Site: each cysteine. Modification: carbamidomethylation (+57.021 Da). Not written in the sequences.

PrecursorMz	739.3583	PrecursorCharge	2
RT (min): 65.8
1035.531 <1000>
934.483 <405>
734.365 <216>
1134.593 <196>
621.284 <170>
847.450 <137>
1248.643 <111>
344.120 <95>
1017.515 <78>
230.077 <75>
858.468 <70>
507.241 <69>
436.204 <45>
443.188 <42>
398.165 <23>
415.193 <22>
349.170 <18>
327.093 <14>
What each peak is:
- 1035.531: y10
- 934.483: y9
- 734.365: y7
- 1134.593: y11
- 621.284: y6
- 847.450: y8
- 1248.643: y12
- 344.120: b3
- 1017.515: y10-18
- 230.077: b2
- 507.241: y5
- 436.204: y4
- 443.188: b4
- 415.193: a4
- 349.170: y3
- 327.093: b3-17
Best match: NDNVTSLLNASSDK - near certain, 99%
PTMs: none; Molecular formula: C59H100N18O26; Monoisotopic mass: 1476.7056 Da; Share of listed intensity explained: 97%; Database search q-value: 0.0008; Protein match: Myosin-11 (MYH11, P35749); Protein's organism: Homo sapiens; Order taken from the database: N1-D2, S12-K14

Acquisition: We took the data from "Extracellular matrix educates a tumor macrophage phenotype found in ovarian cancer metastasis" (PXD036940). Sample source (organism): Homo sapiens. Conditions of this sample: clinical group: ovarian cancer metastasis; extract: ECM enrichment, urea solubilization, trypsin digest. The sample was digested using trypsin. Which instrument? Q Exactive.